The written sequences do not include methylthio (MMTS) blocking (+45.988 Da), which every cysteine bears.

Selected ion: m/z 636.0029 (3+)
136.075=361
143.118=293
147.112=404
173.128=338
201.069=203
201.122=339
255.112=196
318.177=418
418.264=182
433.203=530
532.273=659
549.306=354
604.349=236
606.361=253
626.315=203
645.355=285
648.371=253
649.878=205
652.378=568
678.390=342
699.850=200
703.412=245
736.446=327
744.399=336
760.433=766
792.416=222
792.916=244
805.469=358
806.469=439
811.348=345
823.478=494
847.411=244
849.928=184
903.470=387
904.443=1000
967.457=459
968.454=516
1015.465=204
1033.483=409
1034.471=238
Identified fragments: 147.112 y1+ | 318.177 y3+ | 433.203 y4+ | 532.273 y5+ | 645.355 y6+ | 847.411 y8+ | 904.443 y9+ | 1033.483 y10+ | 604.349 b6+ | 703.412 b7+ | 760.433 b8+ | 1015.465 y10-H2O+
Shortlist:
1) AKGFSLVGIEGSDIVDGNK | 99%
Modifications: none; Molecular formula: C83H136N22O29; Source protein: Fimbrin (SAC6, P32599); Position in protein: 488-506; Protein's organism: Saccharomyces cerevisiae; Neutral mass: 1904.987 Da; Residues whose order the peaks leave open: A1-L6, S12-D13, G17-N18

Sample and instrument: The sample under study is from Saccharomyces cerevisiae. Recorded for this sample: material: whole cell lysate, affinity pulldown eluate; medium: YPD; time: mid-exponential phase. The peptides come from proteins digested with trypsin. What were the spectra measured on? Q Exactive.